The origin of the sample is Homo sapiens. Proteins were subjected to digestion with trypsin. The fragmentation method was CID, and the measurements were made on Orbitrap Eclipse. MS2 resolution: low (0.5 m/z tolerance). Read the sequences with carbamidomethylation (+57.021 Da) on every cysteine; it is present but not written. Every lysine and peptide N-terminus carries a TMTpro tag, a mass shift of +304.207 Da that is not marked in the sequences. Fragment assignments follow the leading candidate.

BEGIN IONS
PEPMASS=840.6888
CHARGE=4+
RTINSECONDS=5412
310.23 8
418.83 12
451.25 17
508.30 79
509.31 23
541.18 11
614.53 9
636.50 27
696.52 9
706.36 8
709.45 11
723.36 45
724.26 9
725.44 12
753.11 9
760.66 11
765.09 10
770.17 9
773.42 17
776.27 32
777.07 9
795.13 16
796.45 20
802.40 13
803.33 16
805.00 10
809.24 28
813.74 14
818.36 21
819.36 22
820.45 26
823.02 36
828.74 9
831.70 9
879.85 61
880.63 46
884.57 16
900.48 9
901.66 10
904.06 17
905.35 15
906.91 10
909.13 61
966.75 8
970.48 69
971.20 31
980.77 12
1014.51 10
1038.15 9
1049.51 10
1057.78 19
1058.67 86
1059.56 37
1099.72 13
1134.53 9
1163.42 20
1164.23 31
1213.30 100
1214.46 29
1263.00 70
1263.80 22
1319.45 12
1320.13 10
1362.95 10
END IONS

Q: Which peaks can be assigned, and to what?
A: 451.25 (y(1) +K); 508.30 (y(2) +G); 636.50 (y(3) +Q); 723.36 (y(4) +S); 760.66 (y(18)+++); 966.75 (y(23)+++); 1058.67 (b(16)++); 1163.42 (b(18)++ +PL); 1213.30 (b(19)++ +V); 1263.00 (b(20)++ +V); 1319.45 (b(21)++ +I); 1362.95 (b(22)++ +S); 706.36 (y(4)-NH3); 909.13 (b(13)-H2O++); 1049.51 (b(16)-H2O++); 509.31 (y(2) isotope); 724.26 (y(4) isotope)

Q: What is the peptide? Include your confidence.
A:
- SAVEYNIFEGMECHGSPLVVISQGK (prob. 99%)

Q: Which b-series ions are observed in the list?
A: b16, b18, b19, b20, b21 and b22.

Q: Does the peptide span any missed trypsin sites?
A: No.

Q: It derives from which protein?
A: Dihydropyrimidinase-related protein 1 (CRMP1, Q14194), residues 427 to 451.

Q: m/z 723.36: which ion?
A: m/z 723.36, ion y(4), the last 4 residues (SQGK), charge 1+.